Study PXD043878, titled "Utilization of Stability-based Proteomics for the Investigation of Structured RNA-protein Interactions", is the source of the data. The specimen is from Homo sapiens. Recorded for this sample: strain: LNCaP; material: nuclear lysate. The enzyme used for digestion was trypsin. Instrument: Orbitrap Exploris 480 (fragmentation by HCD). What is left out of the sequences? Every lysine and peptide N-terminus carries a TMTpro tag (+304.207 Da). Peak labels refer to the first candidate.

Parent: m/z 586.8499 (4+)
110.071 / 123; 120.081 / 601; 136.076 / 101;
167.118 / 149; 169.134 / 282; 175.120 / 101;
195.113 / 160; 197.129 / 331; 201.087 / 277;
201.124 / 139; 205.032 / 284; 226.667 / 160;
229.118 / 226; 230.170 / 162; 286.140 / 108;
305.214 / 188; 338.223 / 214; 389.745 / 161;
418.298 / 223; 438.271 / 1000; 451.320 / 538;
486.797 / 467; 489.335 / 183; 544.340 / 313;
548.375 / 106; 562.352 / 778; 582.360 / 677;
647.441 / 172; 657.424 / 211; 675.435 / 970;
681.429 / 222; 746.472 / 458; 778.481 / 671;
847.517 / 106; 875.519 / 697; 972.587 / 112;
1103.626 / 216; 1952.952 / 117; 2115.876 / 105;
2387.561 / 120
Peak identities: y5²⁺ (438.271), b4 (675.435), b3 (562.352), b6 (875.519), y2 (582.360), y4 (778.481), y1 (451.320), y6²⁺ (486.797), b5 (746.472), int(VP) (197.129), b3-H2O (544.340), int(VP-CO) (169.134), int(AE) (201.087), int(ID) (229.118), b1 (418.298), y3 (681.429), b8 (1103.626), b4-H2O (657.424), intact tag (305.214), a4 (647.441), y4²⁺ (389.745), int(PP) (195.113), int(PP-CO) (167.118), int(SI) (201.124), y6 (972.587), int(DLG) (286.140), a6 (847.517)
Peptide call: LGSIAEIDLGVPPPVMK
Reliability: 0.99
Modifications: only the fixed ones
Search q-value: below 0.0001
Source protein: Serrate RNA effector molecule homolog (SRRT, Q9BXP5)
Location: 134-150
Protein's organism: Homo sapiens